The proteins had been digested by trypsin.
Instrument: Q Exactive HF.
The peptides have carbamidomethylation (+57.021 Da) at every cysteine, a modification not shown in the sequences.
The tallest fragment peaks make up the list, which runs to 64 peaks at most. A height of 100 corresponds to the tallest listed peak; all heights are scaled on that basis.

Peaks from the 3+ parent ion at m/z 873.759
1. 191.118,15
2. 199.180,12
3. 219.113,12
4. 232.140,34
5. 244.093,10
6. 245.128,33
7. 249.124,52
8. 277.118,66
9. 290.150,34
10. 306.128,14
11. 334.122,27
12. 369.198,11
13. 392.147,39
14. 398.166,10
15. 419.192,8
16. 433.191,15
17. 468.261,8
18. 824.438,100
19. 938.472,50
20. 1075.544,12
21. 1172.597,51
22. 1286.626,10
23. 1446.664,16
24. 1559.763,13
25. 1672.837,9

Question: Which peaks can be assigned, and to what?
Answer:
232.14 → y2
369.20 → y3
468.26 → y4
824.44 → y8
938.47 → y9
1075.54 → y10
1172.60 → y11
1286.63 → y12
1446.66 → y13
1559.76 → y14
1672.84 → y15
290.15 → b3
419.19 → b4
191.12 → int AF-CO
219.11 → int AF
244.09 → int DGA
249.12 → int FE-CO
277.12 → int FE
392.15 → int FED

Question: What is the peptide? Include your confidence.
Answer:
1) AAFEDGATAILLCNPHNPTGTVHGR - 0.90

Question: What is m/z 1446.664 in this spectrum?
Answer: Ion y13 is the peak at m/z 1446.664: the last 13 residues (CNPHNPTGTVHGR), charge 1+.

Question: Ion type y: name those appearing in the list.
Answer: y2, y3, y4, y8, y9, y10, y11, y12, y13, y14 and y15.

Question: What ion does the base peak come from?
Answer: What appears at m/z 824.438 is y8, namely the last 8 residues (PTGTVHGR), charge 1+.